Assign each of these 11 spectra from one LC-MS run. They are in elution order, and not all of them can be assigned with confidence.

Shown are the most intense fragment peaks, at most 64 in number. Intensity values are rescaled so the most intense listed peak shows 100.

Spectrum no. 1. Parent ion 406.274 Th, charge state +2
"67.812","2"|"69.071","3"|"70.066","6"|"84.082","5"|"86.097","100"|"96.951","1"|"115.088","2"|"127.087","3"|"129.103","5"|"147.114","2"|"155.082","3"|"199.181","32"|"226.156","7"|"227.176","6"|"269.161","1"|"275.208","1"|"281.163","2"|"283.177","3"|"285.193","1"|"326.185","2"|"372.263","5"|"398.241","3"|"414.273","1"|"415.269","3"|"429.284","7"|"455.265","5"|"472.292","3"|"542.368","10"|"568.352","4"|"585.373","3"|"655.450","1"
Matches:
1. IILGPK(+43.01)K (55%)
2. (+43.01)-IILGPKK (25%)
Assigned peaks, assuming the first: 86.10: L/I immonium, 199.18: a2, 227.18: b2, 70.07: P immonium, 455.27: y4-NH3, 84.08: K-NH3 immonium, 129.10: y1-H2O, 568.35: y5-NH3, 472.29: y4, 127.09: int GP-CO, 415.27: y3, 155.08: int GP, 398.24: y3-NH3, 585.37: y5, 147.11: y1, 326.19: int GPK(+43.01), 269.16: int PK(+43.01)

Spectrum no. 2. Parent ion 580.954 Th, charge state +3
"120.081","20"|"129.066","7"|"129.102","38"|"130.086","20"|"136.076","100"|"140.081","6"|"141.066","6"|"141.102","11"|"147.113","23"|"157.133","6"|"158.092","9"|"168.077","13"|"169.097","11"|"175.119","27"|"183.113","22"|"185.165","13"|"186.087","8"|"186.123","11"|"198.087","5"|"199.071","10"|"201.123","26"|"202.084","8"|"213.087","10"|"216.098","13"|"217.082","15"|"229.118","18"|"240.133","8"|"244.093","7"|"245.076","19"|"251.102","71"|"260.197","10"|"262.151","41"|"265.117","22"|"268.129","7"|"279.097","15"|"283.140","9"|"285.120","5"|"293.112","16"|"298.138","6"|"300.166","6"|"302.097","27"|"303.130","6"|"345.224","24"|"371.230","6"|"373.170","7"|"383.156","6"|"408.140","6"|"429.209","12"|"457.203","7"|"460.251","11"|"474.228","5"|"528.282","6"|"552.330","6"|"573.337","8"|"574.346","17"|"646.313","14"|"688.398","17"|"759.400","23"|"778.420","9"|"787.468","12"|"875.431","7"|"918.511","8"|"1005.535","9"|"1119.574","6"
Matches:
1. IDYETNSMVNK(+57.02)EIK (70%)
Assigned peaks: 136.08: Y immonium, 129.10: y1-H2O, 201.12: a2, 147.11: y1, 130.09: y1-NH3, 229.12: b2, 688.40: y5, 429.21: int NK(+57.02)E, 787.47: y6, 260.20: y2, 1005.54: y8, 918.51: y7, 371.23: y3-H2O, 408.14: int DYE, 1119.57: y9, 303.13: int TNS, 285.12: int TNS-H2O

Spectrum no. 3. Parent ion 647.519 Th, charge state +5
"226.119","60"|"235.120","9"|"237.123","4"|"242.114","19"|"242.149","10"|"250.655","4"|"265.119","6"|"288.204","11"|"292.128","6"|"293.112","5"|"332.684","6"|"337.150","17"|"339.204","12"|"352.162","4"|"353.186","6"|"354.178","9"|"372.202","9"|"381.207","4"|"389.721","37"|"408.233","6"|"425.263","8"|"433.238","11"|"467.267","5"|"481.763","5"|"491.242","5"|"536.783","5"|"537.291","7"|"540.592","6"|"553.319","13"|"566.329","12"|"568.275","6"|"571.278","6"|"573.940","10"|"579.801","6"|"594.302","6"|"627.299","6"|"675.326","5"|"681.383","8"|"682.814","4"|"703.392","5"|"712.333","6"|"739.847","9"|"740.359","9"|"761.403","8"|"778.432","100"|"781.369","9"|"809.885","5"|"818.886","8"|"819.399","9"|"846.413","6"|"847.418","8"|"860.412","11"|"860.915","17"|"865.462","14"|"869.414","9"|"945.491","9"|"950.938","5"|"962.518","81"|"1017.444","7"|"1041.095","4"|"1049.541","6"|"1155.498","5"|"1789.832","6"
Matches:
1. PQIQVHSSATHYETGTYHQPSPQQRSLR (90%)
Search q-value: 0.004
Cleavage: one end was not made by the enzyme
Residues the ladder does not order: P1-Q2, S7-T10, H11-Y12, T14-G15, H18-S26, L27-R28
Assigned peaks: 226.12: b2, 860.92: b16-NH3 2+, 339.20: b3, 566.33: b5, 860.41: b8-NH3, 288.20: y2, 372.20: int QRS, 739.85: b13 2+, 781.37: b14-H2O 2+, 819.40: y14-NH3 2+, 869.41: b16 2+, 354.18: int PQQ, 818.89: b15 2+, 1049.54: b10, 809.89: b15-H2O 2+, 703.39: b6, 467.27: b4, 675.33: b12 2+, 950.94: b17 2+

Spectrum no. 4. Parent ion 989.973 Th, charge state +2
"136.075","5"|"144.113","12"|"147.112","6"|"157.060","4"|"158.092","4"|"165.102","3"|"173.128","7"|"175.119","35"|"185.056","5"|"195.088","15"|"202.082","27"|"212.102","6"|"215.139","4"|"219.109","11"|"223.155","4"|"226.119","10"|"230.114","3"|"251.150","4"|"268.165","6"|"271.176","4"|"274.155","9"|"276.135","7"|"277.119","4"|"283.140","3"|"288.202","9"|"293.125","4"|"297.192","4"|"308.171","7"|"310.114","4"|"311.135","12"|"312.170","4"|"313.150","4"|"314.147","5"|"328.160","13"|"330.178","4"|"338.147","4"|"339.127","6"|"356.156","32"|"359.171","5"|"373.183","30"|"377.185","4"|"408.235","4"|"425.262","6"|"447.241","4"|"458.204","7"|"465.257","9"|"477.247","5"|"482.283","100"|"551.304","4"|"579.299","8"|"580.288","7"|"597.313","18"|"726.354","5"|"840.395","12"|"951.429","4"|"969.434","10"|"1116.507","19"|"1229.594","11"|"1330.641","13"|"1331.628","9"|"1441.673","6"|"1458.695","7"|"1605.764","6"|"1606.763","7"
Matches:
1. SNRFQTLYENEN(+0.98)GHIR (99%)
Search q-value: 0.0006
Residues the ladder does not order: S1-N2, R3-Y8
Assigned peaks: 482.28: y4, 175.12: y1, 202.08: b2, 597.31: y5, 195.09: int GH, 840.40: y7, 969.43: y8, 465.26: y4-NH3, 288.20: y2, 580.29: y5-NH3, 276.14: int FQ, 308.17: int GHI, 425.26: y3, 212.10: int QT-H2O, 726.35: y6, 185.06: b2-NH3, 136.08: Y immonium, 359.17: int FQT-H2O, 377.19: int FQT, 310.11: int N(+0.98)GH, 271.18: y2-NH3, 158.09: y1-NH3, 251.15: int HI, 223.16: int HI-CO, 408.24: y3-NH3, 951.43: y8-H2O, 215.14: int TL, 230.11: int QT

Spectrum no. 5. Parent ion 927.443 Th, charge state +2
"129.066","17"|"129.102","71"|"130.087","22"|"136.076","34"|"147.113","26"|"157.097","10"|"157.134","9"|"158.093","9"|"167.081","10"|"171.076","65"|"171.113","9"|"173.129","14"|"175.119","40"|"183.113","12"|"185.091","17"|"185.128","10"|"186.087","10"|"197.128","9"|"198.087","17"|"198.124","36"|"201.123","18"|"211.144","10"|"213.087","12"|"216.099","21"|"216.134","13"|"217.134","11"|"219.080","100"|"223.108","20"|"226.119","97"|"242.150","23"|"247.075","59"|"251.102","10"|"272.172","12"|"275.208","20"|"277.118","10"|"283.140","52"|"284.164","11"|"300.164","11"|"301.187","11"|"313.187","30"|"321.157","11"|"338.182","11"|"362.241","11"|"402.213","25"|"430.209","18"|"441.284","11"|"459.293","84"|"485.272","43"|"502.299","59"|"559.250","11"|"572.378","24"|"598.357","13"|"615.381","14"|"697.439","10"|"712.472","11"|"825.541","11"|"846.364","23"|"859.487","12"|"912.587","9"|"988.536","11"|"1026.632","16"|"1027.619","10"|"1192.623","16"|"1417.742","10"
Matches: none found

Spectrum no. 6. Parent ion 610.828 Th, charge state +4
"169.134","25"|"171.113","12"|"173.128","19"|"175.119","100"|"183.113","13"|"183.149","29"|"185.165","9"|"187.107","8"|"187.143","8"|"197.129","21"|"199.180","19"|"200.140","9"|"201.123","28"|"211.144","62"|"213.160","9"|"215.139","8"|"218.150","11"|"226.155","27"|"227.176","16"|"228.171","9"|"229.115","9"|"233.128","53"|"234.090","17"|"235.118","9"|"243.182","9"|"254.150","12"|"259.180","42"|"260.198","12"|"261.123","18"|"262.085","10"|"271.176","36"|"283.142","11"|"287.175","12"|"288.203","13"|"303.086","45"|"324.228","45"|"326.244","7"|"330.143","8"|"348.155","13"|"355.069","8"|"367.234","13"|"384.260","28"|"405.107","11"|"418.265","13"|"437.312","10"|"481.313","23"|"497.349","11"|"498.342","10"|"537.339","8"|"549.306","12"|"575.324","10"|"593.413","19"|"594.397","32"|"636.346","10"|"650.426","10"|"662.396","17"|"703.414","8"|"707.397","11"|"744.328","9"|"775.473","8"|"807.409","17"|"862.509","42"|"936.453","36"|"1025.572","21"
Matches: no reliable match

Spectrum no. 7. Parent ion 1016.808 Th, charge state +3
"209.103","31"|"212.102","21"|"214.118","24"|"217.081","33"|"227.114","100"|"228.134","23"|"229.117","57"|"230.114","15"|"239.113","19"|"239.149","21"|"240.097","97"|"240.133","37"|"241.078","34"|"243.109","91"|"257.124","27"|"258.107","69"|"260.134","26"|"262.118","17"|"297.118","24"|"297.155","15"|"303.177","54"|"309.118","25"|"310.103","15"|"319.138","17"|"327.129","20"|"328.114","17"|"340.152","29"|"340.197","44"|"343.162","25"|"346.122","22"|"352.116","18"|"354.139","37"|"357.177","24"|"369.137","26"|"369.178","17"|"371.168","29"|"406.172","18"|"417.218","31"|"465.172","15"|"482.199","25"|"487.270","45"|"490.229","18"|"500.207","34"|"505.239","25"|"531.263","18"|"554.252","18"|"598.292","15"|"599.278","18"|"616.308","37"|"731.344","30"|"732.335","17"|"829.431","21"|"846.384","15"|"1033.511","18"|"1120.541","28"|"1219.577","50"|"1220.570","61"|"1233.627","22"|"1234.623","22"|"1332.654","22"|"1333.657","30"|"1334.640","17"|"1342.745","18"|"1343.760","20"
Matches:
1. GGQQEVESEEQKEGNSVLSGFNVEFLAH (90%)
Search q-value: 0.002
Cleavage: one end was not made by the enzyme
Residues the ladder does not order: G1-Q3, E7-V17, G20-V23, A27-H28
Assigned peaks: 227.11: y2, 243.11: b3, 487.27: y4, 340.20: y3, 616.31: y5, 354.14: b4-NH3, 500.21: b5, 209.10: y2-H2O, 371.17: b4, 1120.54: y10, 343.16: int NVE, 482.20: b5-H2O, 357.18: int QEV, 1234.62: y11 iso1, 1233.63: y11, 346.12: int ESE, 1033.51: y9, 599.28: b6, 490.23: int FNVE, 406.17: int SGFN, 328.11: int ESE-H2O, 319.14: int GFN

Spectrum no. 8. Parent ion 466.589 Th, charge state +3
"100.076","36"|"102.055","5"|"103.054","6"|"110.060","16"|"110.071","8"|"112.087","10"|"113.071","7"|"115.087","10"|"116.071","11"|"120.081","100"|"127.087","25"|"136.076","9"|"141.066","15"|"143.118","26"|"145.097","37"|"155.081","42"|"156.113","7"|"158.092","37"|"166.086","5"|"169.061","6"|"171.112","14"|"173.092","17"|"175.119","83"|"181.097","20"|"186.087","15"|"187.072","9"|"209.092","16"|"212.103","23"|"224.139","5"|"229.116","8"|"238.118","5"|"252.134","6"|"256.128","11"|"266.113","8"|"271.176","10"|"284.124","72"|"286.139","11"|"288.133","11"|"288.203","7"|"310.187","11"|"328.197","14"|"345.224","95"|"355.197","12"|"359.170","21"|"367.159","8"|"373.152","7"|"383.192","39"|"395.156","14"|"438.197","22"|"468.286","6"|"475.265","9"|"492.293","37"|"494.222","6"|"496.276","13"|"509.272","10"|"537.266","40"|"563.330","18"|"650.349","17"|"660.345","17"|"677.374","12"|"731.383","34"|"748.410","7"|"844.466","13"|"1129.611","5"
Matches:
1. ATPGE(-18.01)VLANAFGLR (70%)
2. AT(-18.01)PGEVLANAFGLR (20%)
Assigned peaks, assuming the first: 120.08: F immonium, 345.22: y3, 175.12: y1, 155.08: b2-H2O, 537.27: b6, 158.09: y1-NH3, 492.29: y4, 145.10: a2, 731.38: y7-NH3, 143.12: int GL-CO, 438.20: b5, 563.33: y5, 660.35: y6-NH3, 650.35: b7, 173.09: b2, 141.07: int GE(-18.01)-CO, 186.09: int AN, 328.20: y3-NH3, 171.11: int GL, 844.47: y8-NH3, 677.37: y6, 256.13: int TPG, 271.18: y2-NH3, 509.27: a6, 112.09: R-NH3 immonium, 475.27: y4-NH3, 367.16: int TPGE(-18.01), 266.11: int PGE(-18.01), 288.20: y2, 748.41: y7, 169.06: int GE(-18.01), 252.13: b3-H2O, 238.12: int TPG-H2O

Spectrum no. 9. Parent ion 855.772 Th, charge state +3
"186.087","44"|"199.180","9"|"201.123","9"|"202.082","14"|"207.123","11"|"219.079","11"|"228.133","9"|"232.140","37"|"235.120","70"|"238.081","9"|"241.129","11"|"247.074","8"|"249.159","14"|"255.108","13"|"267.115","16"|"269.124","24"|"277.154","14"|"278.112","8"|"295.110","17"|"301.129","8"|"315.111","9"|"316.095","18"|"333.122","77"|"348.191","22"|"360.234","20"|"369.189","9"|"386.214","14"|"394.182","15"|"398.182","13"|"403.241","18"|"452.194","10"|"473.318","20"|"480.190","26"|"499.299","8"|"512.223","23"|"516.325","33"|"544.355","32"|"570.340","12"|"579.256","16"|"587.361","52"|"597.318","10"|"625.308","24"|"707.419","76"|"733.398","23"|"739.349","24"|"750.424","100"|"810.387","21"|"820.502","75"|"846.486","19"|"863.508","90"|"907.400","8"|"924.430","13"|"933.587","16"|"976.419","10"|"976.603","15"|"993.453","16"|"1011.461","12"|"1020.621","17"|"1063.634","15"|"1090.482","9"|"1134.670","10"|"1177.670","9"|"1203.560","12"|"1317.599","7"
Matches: not identified

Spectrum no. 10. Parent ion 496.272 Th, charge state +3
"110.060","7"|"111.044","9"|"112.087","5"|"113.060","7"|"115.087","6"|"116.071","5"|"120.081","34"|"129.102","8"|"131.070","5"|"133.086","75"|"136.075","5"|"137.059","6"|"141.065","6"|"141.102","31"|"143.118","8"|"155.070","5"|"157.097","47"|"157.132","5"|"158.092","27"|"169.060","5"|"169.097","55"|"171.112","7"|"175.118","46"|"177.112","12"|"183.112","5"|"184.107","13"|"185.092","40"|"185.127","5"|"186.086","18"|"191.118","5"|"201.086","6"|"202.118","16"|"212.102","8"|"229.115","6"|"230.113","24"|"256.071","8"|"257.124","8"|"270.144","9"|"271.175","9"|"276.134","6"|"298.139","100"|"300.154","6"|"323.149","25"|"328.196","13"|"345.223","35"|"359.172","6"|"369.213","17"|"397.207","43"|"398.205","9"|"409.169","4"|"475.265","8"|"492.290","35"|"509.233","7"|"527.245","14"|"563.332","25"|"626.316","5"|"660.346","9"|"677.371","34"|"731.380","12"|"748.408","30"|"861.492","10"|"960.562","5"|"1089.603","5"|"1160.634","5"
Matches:
1. (+57.02)-ATPAEVLANAFGLR (70%)
Assigned peaks: 298.14: int PAE, 175.12: y1, 397.21: int PAEV, 492.29: y4, 345.22: y3, 120.08: F immonium, 677.37: y6, 748.41: y7, 158.09: y1-NH3, 563.33: y5, 230.11: b2, 202.12: a2, 527.25: b5, 328.20: y3-NH3, 731.38: y7-NH3, 861.49: y8, 660.35: y6-NH3, 271.18: y2-NH3, 270.14: int TPA, 398.21: b4, 257.12: int ANA, 475.27: y4-NH3, 212.10: b2-H2O, 509.23: b5-H2O, 300.15: int AEV, 276.13: int AFG, 1160.63: y11, 112.09: R-NH3 immonium, 1089.60: y10, 960.56: y9, 626.32: b6

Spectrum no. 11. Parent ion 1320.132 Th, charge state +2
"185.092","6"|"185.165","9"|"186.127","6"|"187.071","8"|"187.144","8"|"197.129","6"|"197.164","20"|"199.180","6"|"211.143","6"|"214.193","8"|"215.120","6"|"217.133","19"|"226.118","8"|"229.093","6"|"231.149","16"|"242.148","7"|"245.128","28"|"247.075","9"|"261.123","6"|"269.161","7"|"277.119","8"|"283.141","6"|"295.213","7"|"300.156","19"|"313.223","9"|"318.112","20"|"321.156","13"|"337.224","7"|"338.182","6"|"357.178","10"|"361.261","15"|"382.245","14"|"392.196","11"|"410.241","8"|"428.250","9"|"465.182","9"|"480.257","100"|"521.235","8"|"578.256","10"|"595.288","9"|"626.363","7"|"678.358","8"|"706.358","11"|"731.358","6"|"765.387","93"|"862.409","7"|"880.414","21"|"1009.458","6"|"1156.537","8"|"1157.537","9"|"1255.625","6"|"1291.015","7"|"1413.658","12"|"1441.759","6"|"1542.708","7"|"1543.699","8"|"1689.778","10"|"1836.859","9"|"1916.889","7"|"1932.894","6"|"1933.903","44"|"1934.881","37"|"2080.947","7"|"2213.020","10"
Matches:
1. KIADMFPFFEGTVFEN(+0.98)GIDAAYR (99%)
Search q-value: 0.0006
Residues the ladder does not order: K1-A3, G11-V13, G17-I18, Y22-R23
Assigned peaks: 480.26: y4, 765.39: y7, 1933.90: y17, 245.13: int FP, 880.41: y8, 318.11: int ADM, 217.13: int FP-CO, 300.16: int IAD, 321.16: y2-NH3, 1413.66: y13, 392.20: y3-NH3, 706.36: b6, 1689.78: y15, 357.18: int GIDA, 2213.02: b20-H2O, 578.26: y5-NH3, 313.22: b3, 247.08: int DM, 595.29: y5, 465.18: int ADMF, 428.25: b4, 1157.54: y10 iso1, 1836.86: y16, 1543.70: y14 iso1, 1156.54: y10, 187.07: int AD, 277.12: int FE, 410.24: b4-H2O, 214.19: a2, 1916.89: y17-NH3, 295.21: b3-H2O, 1542.71: y14, 2080.95: y18, 862.41: y8-H2O, 338.18: y2, 1009.46: y9

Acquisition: Enzymatic digestion was performed using trypsin. Fragmentation: HCD.